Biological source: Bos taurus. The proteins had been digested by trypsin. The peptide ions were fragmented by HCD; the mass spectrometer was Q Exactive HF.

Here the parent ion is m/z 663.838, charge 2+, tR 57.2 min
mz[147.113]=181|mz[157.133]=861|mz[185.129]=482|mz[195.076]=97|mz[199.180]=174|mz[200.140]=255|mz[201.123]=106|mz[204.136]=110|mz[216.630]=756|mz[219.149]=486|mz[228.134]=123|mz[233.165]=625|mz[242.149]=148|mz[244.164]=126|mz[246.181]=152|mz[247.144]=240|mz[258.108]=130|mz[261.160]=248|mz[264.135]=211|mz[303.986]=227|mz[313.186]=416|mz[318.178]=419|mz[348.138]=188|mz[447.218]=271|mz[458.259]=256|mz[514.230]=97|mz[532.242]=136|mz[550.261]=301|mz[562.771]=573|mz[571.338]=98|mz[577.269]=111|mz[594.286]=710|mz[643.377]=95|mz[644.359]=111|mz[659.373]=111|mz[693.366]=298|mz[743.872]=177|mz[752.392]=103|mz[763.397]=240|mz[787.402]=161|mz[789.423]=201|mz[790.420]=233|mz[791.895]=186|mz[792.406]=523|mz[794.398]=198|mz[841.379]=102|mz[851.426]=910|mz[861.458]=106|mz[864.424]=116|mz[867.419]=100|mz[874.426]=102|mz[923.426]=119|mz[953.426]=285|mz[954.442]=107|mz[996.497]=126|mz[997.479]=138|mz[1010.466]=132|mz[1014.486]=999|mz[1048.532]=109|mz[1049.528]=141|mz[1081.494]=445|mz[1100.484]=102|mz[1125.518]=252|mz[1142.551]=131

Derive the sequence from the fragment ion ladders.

The precursor appears at m/z 663.838 with charge 2+; its neutral mass is 1325.661 Da.

y ladder, read from the C-terminal end, beginning with water plus a proton (19.018):
y1 147.113: +128.095 = K
y2 204.136: +57.023 = G
y3 318.178: +114.042 = N
y4 447.218: +129.040 = E
y5 594.286: +147.068 = F
y6 693.366: +99.080 = V
y7 794.398: +101.032 = T
y8 851.426: +57.028 = G
y9 1014.486: +163.060 = Y
y10 1142.551: +128.065 = Q
Subtract the last y ion from the whole peptide (MH+): 184.12 = a gap consistent with A + L/I

In the b series, reading runs from the N-terminus and begins at a proton (1.007):
b2 185.129: +184.122 = a gap consistent with A + L/I
b3 313.186: +128.057 = Q

These singly charged ions give only part of the sequence: <gap 184.122>QYGTVFENGK.

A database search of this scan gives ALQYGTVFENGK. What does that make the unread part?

184.122 Da is AL, whose residues add up to 184.121.
Calculated mass 1325.662 Da; observed 1325.661 Da.

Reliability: 99%
Labelled peaks: 147.113 = y1 | 204.136 = y2 | 318.178 = y3 | 447.218 = y4 | 594.286 = y5 | 693.366 = y6 | 794.398 = y7 | 851.426 = y8 | 1014.486 = y9 | 1142.551 = y10 | 185.129 = b2 | 313.186 = b3 | 577.269 = y5-NH3 | 996.497 = y9-H2O | 997.479 = y9-NH3 | 1125.518 = y10-NH3 | 562.771 = y10-H2O²⁺ | 157.133 = a2 | 201.123 = internal TV | 242.149 = internal LQ
Apparently also in the isolation window: FVASC(+57.02)GFTPDVK (2+, m/z 664.32): 246.181 = y2 | 247.144 = b2 | 458.259 = y4 | 763.397 = y7 | 923.426 = y8 | 1010.466 = y9 | 1081.494 = y10